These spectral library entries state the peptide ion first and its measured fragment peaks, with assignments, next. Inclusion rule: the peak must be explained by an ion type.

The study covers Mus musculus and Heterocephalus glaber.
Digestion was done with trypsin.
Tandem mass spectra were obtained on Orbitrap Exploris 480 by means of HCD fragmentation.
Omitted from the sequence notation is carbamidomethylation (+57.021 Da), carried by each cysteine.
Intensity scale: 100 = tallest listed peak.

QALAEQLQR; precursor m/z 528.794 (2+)
157.14; I=5 <int AL-CO>
172.11; I=20 <a2>
173.09; I=5 <int AE-CO>
175.12; I=21 <y1>
182.09; I=26 <b2-H2O>
183.08; I=8 <b2-NH3>
185.13; I=4 <int AL>
200.10; I=17 <b2>
201.09; I=7 <int AE>
286.15; I=6 <y2-NH3>
295.18; I=10 <b3-H2O>
296.16; I=29 <b3-NH3>
303.18; I=14 <y2>
313.19; I=11 <b3>
367.20; I=7 <b4-NH3>
399.24; I=5 <y3-NH3>
416.26; I=17 <y3>
495.26; I=5 <b5-H2O>
519.79; I=75 <precursor-H2O 2+>
544.32; I=31 <y4>
655.35; I=8 <y5-H2O>
673.36; I=61 <y5>
744.40; I=100 <y6>
857.48; I=74 <y7>
928.53; I=19 <y8>
ID confidence: 99%

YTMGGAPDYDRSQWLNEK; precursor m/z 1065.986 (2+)
129.10; I=15 <y1-H2O>
136.08; I=36 <Y immonium>
147.11; I=17 <y1>
237.12; I=43 <a2>
247.11; I=26 <b2-H2O>
258.14; I=30 <y2-H2O>
265.12; I=53 <b2>
276.16; I=20 <y2>
373.17; I=26 <y3-NH3>
390.20; I=93 <y3>
503.28; I=44 <y4>
553.24; I=26 <a6>
563.23; I=30 <b6-H2O>
581.24; I=17 <b6>
689.36; I=24 <y5>
775.87; I=37 <y12 2+>
868.41; I=14 <y15 2+>
868.91; I=27 <y15 2+ isotope>
933.94; I=35 <y16 2+>
984.44; I=20 <y17 2+>
1057.48; I=42 <precursor-NH3 2+>
1060.55; I=21 <y8>
1338.64; I=35 <y10>
1442.61; I=19 <b13>
1533.70; I=29 <y12-NH3>
1550.72; I=100 <y12>
1621.77; I=14 <y13>
1735.82; I=19 <y15>
ID confidence: 99%

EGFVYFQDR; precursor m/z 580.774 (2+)
120.08; I=48 <F immonium>
136.08; I=10 <Y immonium>
158.09; I=2 <y1-NH3>
169.06; I=6 <b2-H2O>
175.12; I=13 <y1>
177.10; I=2 <int GF-CO>
187.07; I=15 <b2>
205.10; I=1 <int GF>
219.15; I=9 <int FV-CO>
247.14; I=2 <int FV>
276.13; I=2 <int FQ>
283.14; I=3 <y4 2+>
290.15; I=3 <y2>
306.15; I=1 <a3>
316.13; I=5 <b3-H2O>
334.14; I=14 <b3>
401.18; I=4 <y3-NH3>
415.20; I=6 <b4-H2O>
418.21; I=12 <y3>
433.21; I=2 <b4>
548.25; I=3 <y4-NH3>
565.27; I=49 <y4>
711.31; I=4 <y5-NH3>
728.34; I=100 <y5>
827.41; I=35 <y6>
1031.49; I=4 <y8>
ID confidence: 99%

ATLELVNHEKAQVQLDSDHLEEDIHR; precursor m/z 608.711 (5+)
110.07; I=76 <H immonium>
145.10; I=83 <a2>
173.09; I=56 <b2>
175.12; I=41 <y1>
187.14; I=72 <int TL-CO>
197.13; I=26 <int TL-H2O>
215.14; I=71 <int TL>
243.13; I=69 <int LE>
425.26; I=32 <y3>
524.76; I=32 <y8 2+>
625.79; I=35 <y10 2+>
669.33; I=41 <y5>
683.31; I=67 <y11 2+>
739.85; I=75 <y12 2+>
795.37; I=55 <y13-NH3 2+>
798.37; I=100 <y6>
803.88; I=31 <y13 2+>
805.06; I=44 <y20 3+>
838.08; I=30 <y21 3+>
853.42; I=26 <y14 2+>
875.78; I=49 <y22 3+>
911.46; I=53 <y7>
918.79; I=29 <y23 3+>
952.97; I=26 <y16 2+>
ID confidence: 99%